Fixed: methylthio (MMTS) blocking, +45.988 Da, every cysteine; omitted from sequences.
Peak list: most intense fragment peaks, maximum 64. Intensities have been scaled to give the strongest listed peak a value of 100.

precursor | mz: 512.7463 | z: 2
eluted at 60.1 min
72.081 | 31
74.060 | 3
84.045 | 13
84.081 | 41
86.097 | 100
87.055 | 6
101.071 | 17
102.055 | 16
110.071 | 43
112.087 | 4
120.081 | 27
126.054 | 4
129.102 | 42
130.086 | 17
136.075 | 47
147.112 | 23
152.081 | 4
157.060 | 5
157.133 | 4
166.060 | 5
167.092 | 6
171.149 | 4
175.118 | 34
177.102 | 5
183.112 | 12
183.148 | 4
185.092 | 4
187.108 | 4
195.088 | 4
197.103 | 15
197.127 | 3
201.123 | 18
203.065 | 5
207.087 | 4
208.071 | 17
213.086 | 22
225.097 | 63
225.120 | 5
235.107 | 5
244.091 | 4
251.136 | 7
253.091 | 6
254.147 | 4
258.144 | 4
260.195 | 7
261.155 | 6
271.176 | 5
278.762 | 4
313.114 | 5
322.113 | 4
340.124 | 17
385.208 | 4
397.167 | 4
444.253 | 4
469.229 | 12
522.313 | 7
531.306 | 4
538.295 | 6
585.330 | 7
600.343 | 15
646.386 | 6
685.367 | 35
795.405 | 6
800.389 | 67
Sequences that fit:
1) SHDFSYLR (99%)
Mass error: +0.6 ppm; Bonds covered: 5 of 7; Source protein: General transcription and DNA repair factor IIH helicase/translocase subunit XPB/SSL2 (SSL2, Q00578); Organism: Saccharomyces cerevisiae; Neutral mass: 1023.478 Da; Order not fixed by the main ion series: S5-L7
Peak labels: imm. L/I (86.097); imm. H (110.071); imm. R-17 (112.087); imm. F (120.081); imm. Y (136.075); y1 (175.118); a2 (197.103); b2-18 (207.087); b2 (225.097); int FS (235.107); int HD (253.091); y2-17 (271.176); b3-18 (322.113); b3 (340.124); y7^2+ (469.229); y4 (538.295); y5 (685.367); y6 (800.389)

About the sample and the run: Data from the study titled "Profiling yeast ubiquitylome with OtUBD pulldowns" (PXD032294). The biological material was derived from Saccharomyces cerevisiae. Recorded for this sample: material: whole cell lysate, affinity pulldown eluate; medium: YPD; time: mid-exponential phase. The proteins were cleaved with trypsin. What were the spectra measured on? Q Exactive.